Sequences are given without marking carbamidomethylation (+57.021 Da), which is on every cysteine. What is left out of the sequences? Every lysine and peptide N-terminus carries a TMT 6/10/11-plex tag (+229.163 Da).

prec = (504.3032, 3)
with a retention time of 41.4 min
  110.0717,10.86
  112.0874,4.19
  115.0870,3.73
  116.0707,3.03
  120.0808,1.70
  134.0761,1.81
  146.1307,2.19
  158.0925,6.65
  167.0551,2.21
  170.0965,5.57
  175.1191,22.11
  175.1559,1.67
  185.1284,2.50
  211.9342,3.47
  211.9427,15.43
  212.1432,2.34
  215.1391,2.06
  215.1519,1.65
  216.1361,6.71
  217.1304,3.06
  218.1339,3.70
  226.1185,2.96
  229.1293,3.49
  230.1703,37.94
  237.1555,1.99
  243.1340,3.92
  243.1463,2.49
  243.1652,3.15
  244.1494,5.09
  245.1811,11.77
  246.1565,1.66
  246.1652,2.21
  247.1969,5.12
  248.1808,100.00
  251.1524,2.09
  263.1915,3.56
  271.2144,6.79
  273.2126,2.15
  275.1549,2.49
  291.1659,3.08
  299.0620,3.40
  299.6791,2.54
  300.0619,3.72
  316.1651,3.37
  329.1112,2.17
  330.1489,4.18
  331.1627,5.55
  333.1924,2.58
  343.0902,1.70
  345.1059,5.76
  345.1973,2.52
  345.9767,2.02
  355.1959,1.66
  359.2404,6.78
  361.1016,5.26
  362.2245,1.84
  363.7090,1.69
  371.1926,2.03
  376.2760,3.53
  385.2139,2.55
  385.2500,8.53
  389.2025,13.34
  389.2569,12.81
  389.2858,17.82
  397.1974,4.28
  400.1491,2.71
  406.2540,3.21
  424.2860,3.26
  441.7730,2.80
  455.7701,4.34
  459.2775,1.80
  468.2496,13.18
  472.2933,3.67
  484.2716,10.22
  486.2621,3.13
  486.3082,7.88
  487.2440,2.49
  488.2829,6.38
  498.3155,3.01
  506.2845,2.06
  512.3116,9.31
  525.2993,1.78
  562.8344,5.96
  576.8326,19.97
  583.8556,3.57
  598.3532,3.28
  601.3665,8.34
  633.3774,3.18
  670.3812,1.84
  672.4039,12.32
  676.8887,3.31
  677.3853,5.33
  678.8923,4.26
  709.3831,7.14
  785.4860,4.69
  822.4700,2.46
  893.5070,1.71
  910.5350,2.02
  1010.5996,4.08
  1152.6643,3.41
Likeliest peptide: DRPQLALEIAR
Match probability: 0.99
Competing matches: none found
Molecular formula: C63[13C]4H116N19[15N]O19 | Monoisotopic mass: 1509.8830 Da | Error: +3.1 ppm | Matched intensity: 33% | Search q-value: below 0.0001 | Residues whose order the peaks leave open: none
Annotated peaks: 175.1191 -> y1+, 246.1565 -> y2+, 359.2404 -> y3+, 488.2829 -> y4+, 601.3665 -> y5+, 672.4039 -> y6+, 785.4860 -> y7+, 1010.5996 -> y9+, 583.8556 -> y10++, 345.1973 -> b1+, 251.1524 -> b2++, 598.3532 -> b3+, 299.6791 -> b3++, 363.7090 -> b4++, 910.5350 -> b6+, 455.7701 -> b6++, 512.3116 -> b7++, 1152.6643 -> b8+, 576.8326 -> b8++, 633.3774 -> b9++, 158.0925 -> y1-NH3+, 229.1293 -> y2-NH3+, 484.2716 -> b2-NH3+, 291.1659 -> b3-NH3++, 709.3831 -> b4-NH3+, 355.1959 -> b4-NH3++, 822.4700 -> b5-NH3+, 893.5070 -> b6-NH3+, 112.0874 -> immonium R-NH3, 230.1703 -> intact tag

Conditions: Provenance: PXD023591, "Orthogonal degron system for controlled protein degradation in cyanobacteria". The sample was sourced from Synechococcus elongatus PCC 7942 = FACHB-805. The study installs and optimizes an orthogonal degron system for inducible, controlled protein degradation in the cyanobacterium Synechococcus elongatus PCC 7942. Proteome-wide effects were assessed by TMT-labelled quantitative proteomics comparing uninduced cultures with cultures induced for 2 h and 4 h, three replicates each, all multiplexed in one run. Sample details: strain: PCC 7942; method: TMT labelling, nanoLC-MS/MS Q Exactive HF-X, HCD DDA; mixed conditions: uninduced, 2 h induced, 4 h induced degron system (3 replicates each). The protease used was trypsin.